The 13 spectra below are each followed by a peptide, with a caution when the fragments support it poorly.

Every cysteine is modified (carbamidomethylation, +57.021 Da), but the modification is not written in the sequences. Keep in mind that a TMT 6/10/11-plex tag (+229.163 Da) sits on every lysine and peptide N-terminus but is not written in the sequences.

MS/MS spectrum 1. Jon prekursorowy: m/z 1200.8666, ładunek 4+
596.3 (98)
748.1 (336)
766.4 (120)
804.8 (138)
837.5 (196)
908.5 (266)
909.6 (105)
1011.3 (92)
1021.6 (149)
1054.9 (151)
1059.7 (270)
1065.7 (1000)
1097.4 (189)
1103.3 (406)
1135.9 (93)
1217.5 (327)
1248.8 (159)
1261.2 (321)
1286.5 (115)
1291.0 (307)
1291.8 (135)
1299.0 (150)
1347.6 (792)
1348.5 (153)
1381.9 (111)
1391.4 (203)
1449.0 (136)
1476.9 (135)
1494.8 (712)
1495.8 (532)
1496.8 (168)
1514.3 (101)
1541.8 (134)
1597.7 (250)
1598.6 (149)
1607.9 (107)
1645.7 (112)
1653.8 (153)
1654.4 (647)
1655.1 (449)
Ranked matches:
1. SYSGPQIDILIDQGKDDEFLSN(deam)GQLLPDNFIAACTEK, unlikely, 20%
2. SYSGPQ(deam)IDILIDQGKDDEFLSNGQLLPDNFIAACTEK, unlikely, 10%
Same sequence; the site is what is uncertain.
What each peak is, taking the likeliest candidate: y11++ = 748.1, y4 = 766.4, y12++ = 804.8, y5 = 837.5, y6 = 908.5, y6 isotope = 909.6, y16++ = 1011.3, y7 = 1021.6, y17++ = 1054.9, b8-H2O = 1059.7, b18++ = 1217.5, b19++ = 1291.0, b20++ = 1347.6, b21-H2O++ = 1381.9, b23++ or y11-H2O = 1476.9, y11 = 1494.8, y11 isotope = 1495.8, b25++ = 1597.7, y12 = 1607.9, b26++ = 1653.8

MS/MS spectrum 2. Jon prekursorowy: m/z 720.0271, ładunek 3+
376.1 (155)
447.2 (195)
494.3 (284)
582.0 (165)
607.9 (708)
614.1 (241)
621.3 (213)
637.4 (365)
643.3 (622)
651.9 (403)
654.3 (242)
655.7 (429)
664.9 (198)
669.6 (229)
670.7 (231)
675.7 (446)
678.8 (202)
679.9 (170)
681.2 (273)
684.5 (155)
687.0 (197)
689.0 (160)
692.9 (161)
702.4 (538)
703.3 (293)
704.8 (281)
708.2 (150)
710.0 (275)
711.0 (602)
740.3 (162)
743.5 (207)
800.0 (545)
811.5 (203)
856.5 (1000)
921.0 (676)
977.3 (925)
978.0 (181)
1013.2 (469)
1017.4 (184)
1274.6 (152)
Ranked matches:
1. DQAQEDAQVAAEILEIAD, possible, 60%
What each peak is: y4 = 447.2, b7++ = 494.3, b9++ = 607.9, b10++ = 643.3, b4-H2O = 654.3, b11++ = 678.8, b12++ = 743.5, b13++ = 800.0, b14++ = 856.5, b15++ = 921.0, b16++ = 977.3, b17++ = 1013.2

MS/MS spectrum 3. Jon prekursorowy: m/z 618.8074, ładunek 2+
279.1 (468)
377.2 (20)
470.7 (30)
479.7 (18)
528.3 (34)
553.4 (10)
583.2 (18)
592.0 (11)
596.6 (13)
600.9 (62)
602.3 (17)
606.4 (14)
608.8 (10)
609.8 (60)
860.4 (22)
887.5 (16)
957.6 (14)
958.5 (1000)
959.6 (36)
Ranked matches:
1. FPPDNSAPY, likely, 70%
What each peak is: y2 = 279.1, b1 = 377.2, b3-H2O = 553.4, precursor-H2O++ = 609.8, y8 = 860.4, b6 = 887.5, b7 = 958.5, b7 isotope = 959.6

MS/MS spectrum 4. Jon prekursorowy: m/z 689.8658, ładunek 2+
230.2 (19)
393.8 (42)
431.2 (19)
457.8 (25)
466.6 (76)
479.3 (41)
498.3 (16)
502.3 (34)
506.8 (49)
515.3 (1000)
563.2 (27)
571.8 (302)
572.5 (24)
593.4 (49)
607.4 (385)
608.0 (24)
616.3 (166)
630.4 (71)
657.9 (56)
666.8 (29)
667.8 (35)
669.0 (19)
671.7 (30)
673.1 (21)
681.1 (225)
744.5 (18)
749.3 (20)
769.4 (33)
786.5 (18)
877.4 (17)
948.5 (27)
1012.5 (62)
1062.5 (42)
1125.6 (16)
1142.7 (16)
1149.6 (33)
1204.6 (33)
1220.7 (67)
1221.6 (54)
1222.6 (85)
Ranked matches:
1. SNAQRQDIAF, confident, 99%
Share of listed intensity explained: 71%; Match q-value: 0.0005
What each peak is: b5++ = 393.8, b6++ = 457.8, b3 = 502.3, b7++ = 515.3, b8++ = 571.8, y5 = 593.4, b9++ = 607.4, b4 = 630.4, precursor-H2O++ = 681.1, b5-NH3 = 769.4, b5 = 786.5, y8 = 948.5, b7-NH3 = 1012.5, y9 = 1062.5, b8-NH3 = 1125.6, b8 = 1142.7

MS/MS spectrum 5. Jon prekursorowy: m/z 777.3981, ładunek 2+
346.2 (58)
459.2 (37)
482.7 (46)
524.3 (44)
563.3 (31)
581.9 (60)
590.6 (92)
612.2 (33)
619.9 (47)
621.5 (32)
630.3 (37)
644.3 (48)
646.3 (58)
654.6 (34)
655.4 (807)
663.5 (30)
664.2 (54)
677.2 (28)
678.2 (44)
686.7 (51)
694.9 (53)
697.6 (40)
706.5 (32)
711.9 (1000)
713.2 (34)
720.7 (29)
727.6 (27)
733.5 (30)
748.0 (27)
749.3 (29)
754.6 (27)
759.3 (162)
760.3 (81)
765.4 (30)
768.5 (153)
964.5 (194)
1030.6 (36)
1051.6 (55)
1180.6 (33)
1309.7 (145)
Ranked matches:
1. FFPEDVSEELI, confident, 99%
Share of listed intensity explained: 19%; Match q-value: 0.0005
What each peak is: b2 = 524.3, b3 = 621.5, b4-NH3 = 733.5, precursor-H2O++ = 768.5, b6 = 964.5, y9 = 1030.6, b7 = 1051.6, b8 = 1180.6, b9 = 1309.7

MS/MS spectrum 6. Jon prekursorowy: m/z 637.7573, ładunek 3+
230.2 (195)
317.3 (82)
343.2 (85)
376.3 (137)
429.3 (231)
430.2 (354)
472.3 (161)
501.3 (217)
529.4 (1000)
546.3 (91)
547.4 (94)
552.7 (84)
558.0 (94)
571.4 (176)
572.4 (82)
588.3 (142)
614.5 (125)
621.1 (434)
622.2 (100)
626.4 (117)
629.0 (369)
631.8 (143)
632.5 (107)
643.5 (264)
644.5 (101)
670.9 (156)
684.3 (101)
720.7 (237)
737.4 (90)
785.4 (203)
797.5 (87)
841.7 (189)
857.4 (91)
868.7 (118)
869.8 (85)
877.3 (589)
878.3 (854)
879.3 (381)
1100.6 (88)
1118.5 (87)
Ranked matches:
1. LEVILNKPGLK, confident, 99%
Share of listed intensity explained: 40%; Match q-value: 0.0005
What each peak is: b1 = 343.2, y1 = 376.3, b2 = 472.3, y5++ = 501.3, y3-NH3 = 529.4, y3 = 546.3, y6++ = 558.0, b3 = 571.4, b3 isotope = 572.4, y7++ = 614.5, precursor-H2O+++ = 631.8, y4 = 643.5, y4 isotope = 644.5, y8++ = 670.9, y9++ = 720.7, y10++ = 785.4, b5 = 797.5

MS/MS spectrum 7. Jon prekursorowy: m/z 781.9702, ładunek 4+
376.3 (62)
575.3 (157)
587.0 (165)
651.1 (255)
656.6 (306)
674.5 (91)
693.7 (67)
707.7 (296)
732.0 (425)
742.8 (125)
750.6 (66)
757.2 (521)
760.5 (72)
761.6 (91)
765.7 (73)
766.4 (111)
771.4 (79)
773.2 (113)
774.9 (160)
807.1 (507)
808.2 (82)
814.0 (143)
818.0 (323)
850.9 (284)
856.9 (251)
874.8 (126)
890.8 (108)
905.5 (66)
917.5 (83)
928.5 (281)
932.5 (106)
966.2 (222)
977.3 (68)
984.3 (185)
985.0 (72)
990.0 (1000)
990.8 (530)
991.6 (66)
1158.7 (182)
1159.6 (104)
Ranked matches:
1. ILTEKEQIVPKPEEEVAQK, confident, 99%
Share of listed intensity explained: 65%; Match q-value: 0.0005
What each peak is: y1 = 376.3, y3 = 575.3, b6++ = 587.0, b7++ = 651.1, b11+++ = 656.6, y4 = 674.5, b8++ = 707.7, b13+++ = 732.0, b9++ = 757.2, b14+++ = 774.9, y10++ = 807.1, y15+++ = 814.0, b15+++ = 818.0, b16+++ or y16-H2O+++ = 850.9, y11++ or y16+++ = 856.9, b17+++ = 874.8, y17+++ = 890.8, b18+++ = 917.5, y18+++ = 928.5, y6 = 932.5, y13++ = 977.3, b11++ = 984.3, y8 = 1158.7, y8 isotope = 1159.6

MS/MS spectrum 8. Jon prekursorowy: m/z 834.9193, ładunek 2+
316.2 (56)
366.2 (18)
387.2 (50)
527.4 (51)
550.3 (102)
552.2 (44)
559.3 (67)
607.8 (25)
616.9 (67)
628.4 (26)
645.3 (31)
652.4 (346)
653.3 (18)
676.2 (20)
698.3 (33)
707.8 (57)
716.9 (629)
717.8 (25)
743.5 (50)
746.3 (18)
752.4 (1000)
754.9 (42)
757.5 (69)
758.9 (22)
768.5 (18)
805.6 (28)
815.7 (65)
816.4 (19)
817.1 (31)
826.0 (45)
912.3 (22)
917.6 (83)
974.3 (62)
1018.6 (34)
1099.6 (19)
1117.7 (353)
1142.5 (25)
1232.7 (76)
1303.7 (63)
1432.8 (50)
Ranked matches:
1. ALLTECTVDAEAF, confident, 99%
Share of listed intensity explained: 51%; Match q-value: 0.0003
What each peak is: y3 = 366.2, b3 = 527.4, y5 = 552.2, b4 = 628.4, y7 = 752.4, b5 = 757.5, precursor-H2O++ = 826.0, b6 = 917.6, b7 = 1018.6, b8-H2O = 1099.6, b8 = 1117.7, y10 = 1142.5, b9 = 1232.7, b10 = 1303.7, b11 = 1432.8

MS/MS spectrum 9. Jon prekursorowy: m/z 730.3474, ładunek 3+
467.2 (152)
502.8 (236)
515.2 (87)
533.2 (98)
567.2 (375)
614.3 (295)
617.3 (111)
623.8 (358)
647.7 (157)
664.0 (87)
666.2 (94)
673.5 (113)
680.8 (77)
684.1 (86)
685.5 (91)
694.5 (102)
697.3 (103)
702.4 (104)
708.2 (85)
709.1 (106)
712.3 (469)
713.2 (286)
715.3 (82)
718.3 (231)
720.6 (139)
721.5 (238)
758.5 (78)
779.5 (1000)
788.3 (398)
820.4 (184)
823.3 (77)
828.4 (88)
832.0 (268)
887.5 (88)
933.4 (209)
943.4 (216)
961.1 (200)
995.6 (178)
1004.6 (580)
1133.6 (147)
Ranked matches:
1. AAFDDAIAELDTLSEESY, probable, 90%
Share of listed intensity explained: 57%; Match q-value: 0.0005
What each peak is: b9++ = 567.2, y5 = 614.3, b10++ = 623.8, b13-H2O++ = 779.5, b13++ = 788.3, b6 = 820.4, y7 = 828.4, b14++ = 832.0, b15-H2O++ = 887.5, b7 = 933.4, y8 = 943.4, b16++ = 961.1, b17-H2O++ = 995.6, b8 or b17++ = 1004.6, b9 = 1133.6

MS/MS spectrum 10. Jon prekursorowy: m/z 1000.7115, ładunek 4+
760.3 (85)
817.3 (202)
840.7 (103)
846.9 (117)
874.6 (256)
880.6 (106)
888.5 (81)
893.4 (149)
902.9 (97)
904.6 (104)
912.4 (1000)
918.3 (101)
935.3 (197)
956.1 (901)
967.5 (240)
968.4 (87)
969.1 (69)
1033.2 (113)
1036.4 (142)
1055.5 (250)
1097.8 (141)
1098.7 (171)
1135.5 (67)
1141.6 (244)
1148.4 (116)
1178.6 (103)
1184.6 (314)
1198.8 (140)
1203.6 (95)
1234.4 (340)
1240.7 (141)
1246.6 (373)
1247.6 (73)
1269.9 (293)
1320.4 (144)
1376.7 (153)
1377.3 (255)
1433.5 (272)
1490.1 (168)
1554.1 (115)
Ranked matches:
1. AACEQLHQQQQQQQEETTAATLLLQGEEEGEED selected as M+1, likely, 70%
What each peak is: b12++ = 840.7, y8 = 893.4, b13++ = 904.6, b15++ = 1033.2, b16++ = 1097.8, b17++ = 1148.4, b18++ = 1198.8, b19++ = 1234.4, b20++ = 1269.9, b21++ = 1320.4, b22++ = 1376.7, b23++ = 1433.5, b24++ = 1490.1, b25++ = 1554.1

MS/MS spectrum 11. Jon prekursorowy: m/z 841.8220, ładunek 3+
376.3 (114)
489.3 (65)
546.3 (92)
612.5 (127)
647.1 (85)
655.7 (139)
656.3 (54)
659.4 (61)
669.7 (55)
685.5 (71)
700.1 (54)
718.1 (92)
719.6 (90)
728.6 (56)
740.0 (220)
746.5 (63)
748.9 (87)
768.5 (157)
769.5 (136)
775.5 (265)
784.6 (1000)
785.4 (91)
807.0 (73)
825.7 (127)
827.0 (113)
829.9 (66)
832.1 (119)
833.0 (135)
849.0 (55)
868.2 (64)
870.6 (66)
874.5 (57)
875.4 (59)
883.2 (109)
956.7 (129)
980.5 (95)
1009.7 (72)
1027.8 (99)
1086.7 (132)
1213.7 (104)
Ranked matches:
1. LISSEDVLHSWAIPSLGLK, confident, 98%
Share of listed intensity explained: 68%; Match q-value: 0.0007
What each peak is: y1 = 376.3, y2 = 489.3, y3 = 546.3, b9++ = 612.5, b10-H2O++ = 647.1, y4 = 659.4, y11++ = 719.6, y5-H2O = 728.6, b11-H2O++ = 740.0, y5 = 746.5, b11++ = 748.9, b12-H2O++ = 775.5, b12++ = 784.6, y13++ = 825.7, b13-H2O++ = 832.1, b6 = 874.5, y14++ = 883.2, y7 = 956.7, y8-H2O = 1009.7, y8 = 1027.8, b8 = 1086.7, y9 = 1213.7

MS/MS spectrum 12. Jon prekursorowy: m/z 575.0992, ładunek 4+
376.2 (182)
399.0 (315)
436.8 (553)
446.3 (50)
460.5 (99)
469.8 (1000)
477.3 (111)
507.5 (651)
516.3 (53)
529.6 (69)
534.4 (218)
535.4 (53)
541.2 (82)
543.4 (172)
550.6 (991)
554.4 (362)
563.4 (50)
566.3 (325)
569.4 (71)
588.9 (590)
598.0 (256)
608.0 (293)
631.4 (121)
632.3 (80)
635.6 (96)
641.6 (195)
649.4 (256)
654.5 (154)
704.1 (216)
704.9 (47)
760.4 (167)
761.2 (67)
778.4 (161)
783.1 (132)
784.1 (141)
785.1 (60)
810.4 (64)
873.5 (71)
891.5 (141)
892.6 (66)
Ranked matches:
1. VKAQTAHIVLEDGTK, confident, 99%
Share of listed intensity explained: 80%; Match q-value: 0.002
What each peak is: y1 = 376.2, b7+++ = 399.0, b8+++ = 436.8, y6++ = 446.3, b9+++ = 469.8, y2 = 477.3, b10+++ = 507.5, y3-H2O = 516.3, b6++ = 529.6, y3 = 534.4, y3 isotope = 535.4, y8-H2O++ = 543.4, b11+++ = 550.6, b12+++ or b7-H2O++ = 588.9, b7++ = 598.0, b13+++ = 608.0, y4-H2O = 631.4, b14+++ = 641.6, y4 = 649.4, b8++ = 654.5, b9++ = 704.1, y5-H2O or b10++ = 760.4, y5 = 778.4, y6 = 891.5, y6 isotope = 892.6

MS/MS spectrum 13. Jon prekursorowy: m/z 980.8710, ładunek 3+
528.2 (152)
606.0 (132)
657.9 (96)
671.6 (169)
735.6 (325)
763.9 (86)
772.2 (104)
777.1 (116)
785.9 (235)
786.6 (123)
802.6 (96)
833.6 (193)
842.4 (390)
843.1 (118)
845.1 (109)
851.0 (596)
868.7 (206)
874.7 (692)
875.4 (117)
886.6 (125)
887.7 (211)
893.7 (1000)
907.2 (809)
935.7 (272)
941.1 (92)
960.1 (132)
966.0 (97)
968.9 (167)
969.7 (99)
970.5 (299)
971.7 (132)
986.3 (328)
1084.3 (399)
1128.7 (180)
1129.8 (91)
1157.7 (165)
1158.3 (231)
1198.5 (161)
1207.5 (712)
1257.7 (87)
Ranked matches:
1. DAIKPNLMQTLEGTPVFVHAGPF, confident, 99%
Share of listed intensity explained: 75%; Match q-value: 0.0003
What each peak is: y5 = 528.2, b7++ = 606.0, b8++ = 671.6, b9++ = 735.6, b10++ = 785.9, b11-H2O++ = 833.6, b11++ = 842.4, b19+++ = 851.0, b20+++ = 874.7, b4 = 886.6, b21+++ = 893.7, b12++ = 907.2, b13++ = 935.7, y9 = 970.5, b14++ = 986.3, b16++ = 1084.3, y11 = 1128.7, y11 isotope = 1129.8, b17++ = 1157.7, b18++ = 1207.5, y12 = 1257.7

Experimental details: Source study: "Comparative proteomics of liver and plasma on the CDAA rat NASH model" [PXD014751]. Sample organism: Rattus norvegicus. Recorded for this sample: strain: Han Wistar (RjHan:WI); time: 12 weeks on diet; diet: CDAA and CSAA animals mixed in one TMT plex. Digest: trypsin. Acquired on Orbitrap Fusion Lumos with CID. Fragment masses are of low resolution, good to about 0.5 m/z.